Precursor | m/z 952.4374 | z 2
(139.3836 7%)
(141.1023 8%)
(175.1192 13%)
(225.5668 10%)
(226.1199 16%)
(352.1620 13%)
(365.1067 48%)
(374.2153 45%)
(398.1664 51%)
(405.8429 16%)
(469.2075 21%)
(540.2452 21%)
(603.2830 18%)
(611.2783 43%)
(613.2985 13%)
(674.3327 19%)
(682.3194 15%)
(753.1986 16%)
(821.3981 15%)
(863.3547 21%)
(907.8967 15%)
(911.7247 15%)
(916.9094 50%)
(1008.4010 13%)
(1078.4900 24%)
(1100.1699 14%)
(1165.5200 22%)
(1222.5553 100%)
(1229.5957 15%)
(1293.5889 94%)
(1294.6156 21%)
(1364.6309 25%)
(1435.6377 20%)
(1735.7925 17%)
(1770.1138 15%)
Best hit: APGAGDAAAGSGAEFAGGDGAAR
Estimated confidence: 99%
Mods: none; Formula: C77H118N26O31; Theoretical neutral mass: 1902.8456 Da; Mass error: +7.7 ppm; Explained intensity: 73%; From protein: Long-chain fatty acid transport protein 3 (SLC27A3, Q5K4L6); Residues: 134-156; Taxon: Homo sapiens; Order not shown by the fragments: A4-D6, G12-E14, G17-D19, G20-A22
Peak labels:
  141.10 a2
  175.12 y1
  226.12 b3
  374.22 y4
  398.17 PGAGD internal
  469.21 b6
  540.25 b7
  603.28 y7
  611.28 b8
  674.33 y8
  682.32 b9
  821.40 y9
  907.90 y22-H2O++
  916.91 y22++
  1078.49 y12
  1165.52 y13
  1222.56 y14
  1293.59 y15
  1364.63 y16
  1435.64 y17
  1735.79 y21

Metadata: The biological source of the sample is Homo sapiens. Which fragmentation method? HCD.